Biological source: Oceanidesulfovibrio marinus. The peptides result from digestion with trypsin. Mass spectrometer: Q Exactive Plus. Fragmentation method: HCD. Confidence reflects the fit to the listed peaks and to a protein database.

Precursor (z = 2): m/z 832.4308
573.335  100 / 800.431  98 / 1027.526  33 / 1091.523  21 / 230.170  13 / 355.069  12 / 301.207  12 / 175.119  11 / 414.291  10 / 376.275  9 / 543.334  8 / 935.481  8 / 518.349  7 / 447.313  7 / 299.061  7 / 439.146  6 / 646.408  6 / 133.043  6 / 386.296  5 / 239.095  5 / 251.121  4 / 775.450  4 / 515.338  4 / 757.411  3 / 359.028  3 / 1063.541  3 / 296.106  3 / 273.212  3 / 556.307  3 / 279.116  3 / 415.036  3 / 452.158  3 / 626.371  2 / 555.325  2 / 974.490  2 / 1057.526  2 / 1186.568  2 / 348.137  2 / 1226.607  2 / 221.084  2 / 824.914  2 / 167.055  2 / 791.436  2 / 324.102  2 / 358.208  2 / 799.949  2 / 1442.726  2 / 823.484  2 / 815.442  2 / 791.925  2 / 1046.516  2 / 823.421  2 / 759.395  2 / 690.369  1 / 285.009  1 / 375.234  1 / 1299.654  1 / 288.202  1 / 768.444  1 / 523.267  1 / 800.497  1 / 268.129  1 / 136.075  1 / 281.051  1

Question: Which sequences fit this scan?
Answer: [TMT6plex]-AIEM[Oxidation]GGTADPTSIR
Posterior probability: 99%

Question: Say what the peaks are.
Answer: y1 = 175.119 | intact tag = 230.170 | a1 = 273.212 | y2 = 288.202 | b1 = 301.207 | y3-NH3 = 358.208 | y3 = 375.234 | a2 = 386.296 | b2 = 414.291 | a3 = 515.338 | b3 = 543.334 | y5-H2O = 555.325 | y5-NH3 = 556.307 | y5 = 573.335 | b4-CH4SO = 626.371 | b4 = 690.369 | y7 = 759.395 | precursor-CH4SO 2+ = 800.431 | precursor-H2O 2+ = 823.421 | y10 = 974.490 | b9-CH4SO = 1027.526 | y11-CH4SO = 1057.526 | b9 = 1091.523 | y12-CH4SO = 1186.568 | y13-CH4SO = 1299.654

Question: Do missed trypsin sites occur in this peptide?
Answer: No.

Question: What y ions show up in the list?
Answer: y1, y2, y3, y5, y7 and y10.

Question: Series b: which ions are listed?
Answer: b1, b2, b3, b4 and b9.